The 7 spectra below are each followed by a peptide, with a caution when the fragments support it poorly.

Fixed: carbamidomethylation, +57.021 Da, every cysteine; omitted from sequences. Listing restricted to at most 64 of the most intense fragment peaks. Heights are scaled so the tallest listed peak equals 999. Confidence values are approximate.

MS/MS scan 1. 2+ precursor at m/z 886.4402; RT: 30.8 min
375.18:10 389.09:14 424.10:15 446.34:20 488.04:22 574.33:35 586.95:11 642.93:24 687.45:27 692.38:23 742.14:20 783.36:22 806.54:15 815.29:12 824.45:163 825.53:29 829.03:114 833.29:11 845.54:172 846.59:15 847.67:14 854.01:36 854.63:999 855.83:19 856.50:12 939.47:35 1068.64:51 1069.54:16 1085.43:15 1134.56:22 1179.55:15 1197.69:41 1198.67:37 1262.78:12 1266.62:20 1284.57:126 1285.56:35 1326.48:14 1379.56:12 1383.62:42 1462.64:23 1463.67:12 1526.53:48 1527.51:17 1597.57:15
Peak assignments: y3+ 375.18 | b5+ 488.04 | y5+ 574.33 | y11++ 642.93 | y6+ 687.45 | y12++ 692.38 | y7+ 824.45 | y7+ M+1 825.53 | y8+ 939.47 | y9+ 1068.64 | y9+ M+1 1069.54 | b10+ 1085.43 | y10+ 1197.69 | y11+ 1284.57 | y11+ M+1 1285.56 | y12+ 1383.62 | b14+ 1526.53 | b14+ M+1 1527.51
Call: AAM[+15.9949]VVSEEDHLKAEAR
Estimated probability: 99%
Mass error: +5.0 ppm
Bonds covered: 10 of 15
Precursor neutral mass: 1770.866 Da
Stretches of unproven order: A1-V4, K12-A13, A15-R16

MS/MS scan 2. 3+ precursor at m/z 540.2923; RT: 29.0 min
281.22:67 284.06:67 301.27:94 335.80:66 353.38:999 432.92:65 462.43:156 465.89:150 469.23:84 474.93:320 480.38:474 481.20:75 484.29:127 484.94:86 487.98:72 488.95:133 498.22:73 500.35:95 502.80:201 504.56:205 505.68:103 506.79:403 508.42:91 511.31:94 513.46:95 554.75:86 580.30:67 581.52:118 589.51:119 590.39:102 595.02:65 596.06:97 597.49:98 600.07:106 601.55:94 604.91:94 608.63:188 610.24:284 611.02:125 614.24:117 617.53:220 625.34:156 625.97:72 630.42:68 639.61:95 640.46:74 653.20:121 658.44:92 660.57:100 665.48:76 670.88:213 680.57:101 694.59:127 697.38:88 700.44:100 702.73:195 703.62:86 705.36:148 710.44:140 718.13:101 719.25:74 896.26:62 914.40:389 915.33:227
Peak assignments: y6++ 353.38 | y8++ 474.93 | y4+ 480.38 | y4+ M+1 481.20 | y11++ 610.24 | y12-H2O++ 665.48 | y13++ 702.73 | y6+ 705.36 | b9+ 914.40 | b9+ M+1 915.33
Call: LTGKGVDQDPKGTFR
Estimated probability: 99%
Mass error: +4.7 ppm
Bonds covered: 5 of 14
Precursor neutral mass: 1617.855 Da
Stretches of unproven order: L1-T2, G3-K4, G5-D7, Q8-D9, P10-K11, G12-R15

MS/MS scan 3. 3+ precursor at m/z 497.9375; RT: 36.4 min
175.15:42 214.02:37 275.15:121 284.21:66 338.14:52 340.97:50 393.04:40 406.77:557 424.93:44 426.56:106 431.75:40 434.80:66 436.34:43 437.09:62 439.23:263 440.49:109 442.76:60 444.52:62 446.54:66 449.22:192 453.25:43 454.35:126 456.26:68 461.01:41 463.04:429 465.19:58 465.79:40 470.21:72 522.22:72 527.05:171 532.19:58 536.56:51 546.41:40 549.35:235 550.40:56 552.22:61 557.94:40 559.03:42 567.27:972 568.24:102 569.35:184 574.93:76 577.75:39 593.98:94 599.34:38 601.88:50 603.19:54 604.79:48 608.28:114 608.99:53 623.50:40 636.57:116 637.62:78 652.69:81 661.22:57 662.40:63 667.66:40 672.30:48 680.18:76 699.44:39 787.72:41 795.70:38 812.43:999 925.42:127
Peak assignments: y1+ 175.15 | y4-NH3+ 439.23 | b9++ 440.49 | y8-H2O++ 454.35 | y4+ 456.26 | y8++ 463.04 | b5+ 470.21 | b6-H2O+ 549.35 | b6-H2O+ M+1 550.40 | b6+ 567.27 | b6+ M+1 568.24 | y11++ 608.99 | y12++ 652.69 | y8+ 925.42
Call: STSPPPSPERLPAR
Estimated probability: 30%
Lower-ranked matches: another sequence or form (70%)
Precursor neutral mass: 1490.791 Da

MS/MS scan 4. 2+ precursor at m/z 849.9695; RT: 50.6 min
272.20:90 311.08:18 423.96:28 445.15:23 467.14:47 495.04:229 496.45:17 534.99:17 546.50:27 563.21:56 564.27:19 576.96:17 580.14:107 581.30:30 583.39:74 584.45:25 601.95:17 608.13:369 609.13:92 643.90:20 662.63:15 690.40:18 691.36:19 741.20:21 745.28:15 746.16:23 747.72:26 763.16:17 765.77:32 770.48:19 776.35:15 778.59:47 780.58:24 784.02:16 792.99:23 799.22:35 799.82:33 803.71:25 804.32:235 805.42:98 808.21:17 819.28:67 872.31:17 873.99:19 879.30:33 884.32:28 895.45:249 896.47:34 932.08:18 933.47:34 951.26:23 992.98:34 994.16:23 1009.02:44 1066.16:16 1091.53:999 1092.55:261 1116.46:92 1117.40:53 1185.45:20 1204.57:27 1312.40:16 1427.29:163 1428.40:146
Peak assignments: -
Call: not identified
Precursor neutral mass: 1697.924 Da

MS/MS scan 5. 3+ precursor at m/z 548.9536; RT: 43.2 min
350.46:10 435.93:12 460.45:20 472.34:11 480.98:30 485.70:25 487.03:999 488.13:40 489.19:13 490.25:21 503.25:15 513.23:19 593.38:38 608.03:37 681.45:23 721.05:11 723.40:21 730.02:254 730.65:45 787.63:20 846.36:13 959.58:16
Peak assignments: b10++ 593.38 | y10++ 608.03 | y11++ 681.45 | y12++ 730.02
Call: ADPFQDLRLESPTR
Estimated probability: 90%
Mass error: +7.4 ppm
Bonds covered: 4 of 13
Precursor neutral mass: 1643.839 Da
Stretches of unproven order: A1-D2, Q5-E10, S11-R14

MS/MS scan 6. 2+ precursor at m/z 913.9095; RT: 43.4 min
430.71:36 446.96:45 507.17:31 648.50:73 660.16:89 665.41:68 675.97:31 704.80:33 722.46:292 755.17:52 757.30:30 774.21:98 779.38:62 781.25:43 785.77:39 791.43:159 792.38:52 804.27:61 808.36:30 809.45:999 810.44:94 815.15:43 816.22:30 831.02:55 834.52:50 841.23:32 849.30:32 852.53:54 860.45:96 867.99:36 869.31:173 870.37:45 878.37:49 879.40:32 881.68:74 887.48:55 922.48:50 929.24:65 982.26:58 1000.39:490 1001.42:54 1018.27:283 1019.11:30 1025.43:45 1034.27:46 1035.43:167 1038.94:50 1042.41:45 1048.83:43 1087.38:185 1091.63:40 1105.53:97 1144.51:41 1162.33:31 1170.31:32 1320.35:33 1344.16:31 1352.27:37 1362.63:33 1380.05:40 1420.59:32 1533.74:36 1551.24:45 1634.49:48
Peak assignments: -
Call: unknown
Precursor neutral mass: 1825.804 Da

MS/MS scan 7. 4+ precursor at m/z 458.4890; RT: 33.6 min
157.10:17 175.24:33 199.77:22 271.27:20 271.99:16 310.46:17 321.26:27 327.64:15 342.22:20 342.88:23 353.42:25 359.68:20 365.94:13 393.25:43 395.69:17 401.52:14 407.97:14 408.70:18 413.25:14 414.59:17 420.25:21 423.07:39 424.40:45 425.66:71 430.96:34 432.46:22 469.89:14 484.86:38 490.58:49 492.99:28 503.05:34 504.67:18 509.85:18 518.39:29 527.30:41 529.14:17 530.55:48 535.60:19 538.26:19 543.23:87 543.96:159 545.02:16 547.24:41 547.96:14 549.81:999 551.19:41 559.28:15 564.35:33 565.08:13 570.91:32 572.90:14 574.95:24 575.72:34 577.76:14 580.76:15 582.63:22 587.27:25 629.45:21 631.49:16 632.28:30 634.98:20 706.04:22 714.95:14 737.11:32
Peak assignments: -
Call: not identified
Precursor neutral mass: 1829.927 Da

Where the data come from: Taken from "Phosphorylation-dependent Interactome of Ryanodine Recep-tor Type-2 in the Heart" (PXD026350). The sample was taken from Mus musculus. Experimental condition: material: heart ventricle lysate. The protein sample was treated with trypsin for digestion. The spectra come from LTQ Orbitrap Discovery, and fragmentation was by CID. Fragment masses are of low resolution, good to about 0.5 m/z.